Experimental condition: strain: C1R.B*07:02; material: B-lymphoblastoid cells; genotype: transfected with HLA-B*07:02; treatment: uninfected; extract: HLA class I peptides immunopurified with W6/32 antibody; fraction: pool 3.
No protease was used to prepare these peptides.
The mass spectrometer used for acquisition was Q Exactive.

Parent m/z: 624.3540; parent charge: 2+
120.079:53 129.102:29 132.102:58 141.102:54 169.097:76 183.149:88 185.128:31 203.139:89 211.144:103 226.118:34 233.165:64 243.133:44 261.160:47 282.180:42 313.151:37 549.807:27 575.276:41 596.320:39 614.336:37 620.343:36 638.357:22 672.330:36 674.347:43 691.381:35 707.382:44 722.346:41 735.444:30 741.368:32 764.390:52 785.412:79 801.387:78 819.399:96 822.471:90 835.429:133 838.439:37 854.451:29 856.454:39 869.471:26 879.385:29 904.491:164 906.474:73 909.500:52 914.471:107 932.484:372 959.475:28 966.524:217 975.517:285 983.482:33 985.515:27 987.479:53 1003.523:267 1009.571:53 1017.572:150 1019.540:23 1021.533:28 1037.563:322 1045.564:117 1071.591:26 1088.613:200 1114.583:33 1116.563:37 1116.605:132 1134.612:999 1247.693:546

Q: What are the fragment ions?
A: y1 +L (132.102); y2 +A (203.139); y7 (735.444); y8 +S (822.471); y9 +S (909.500); y10 +G (966.524); y11 +A (1037.563); y12 +P (1134.612); b2 +IP (211.144); b3 +A (282.180); b9 (785.412); b10 +F (932.484); b11 +L (1045.564); b12 +A (1116.605); y2-H2O (185.128); y11-H2O (1019.540); b10-H2O (914.471); a2 (183.149); a10 (904.491); a11 (1017.572); a12 (1088.613); p (1247.693); internal PA-CO (141.102); internal PA (169.097); internal PAG (226.118); internal FL-CO (233.165); internal FL (261.160); internal PAGS (313.151); imm(F) (120.079)

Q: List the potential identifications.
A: IPAGSSGSKFLAL
How sure: confident, 99%

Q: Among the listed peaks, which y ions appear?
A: y1, y2, y7, y8, y9, y10, y11 and y12.

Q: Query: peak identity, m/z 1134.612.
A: That peak, m/z 1134.612, is y12: the last 12 residues (PAGSSGSKFLAL), charge 1+.

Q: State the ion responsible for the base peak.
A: The m/z 1134.612 peak is y12, meaning the last 12 residues (PAGSSGSKFLAL), charge 1+.

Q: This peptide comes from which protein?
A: Neurochondrin (NCDN, Q9UBB6), residues 297 to 309.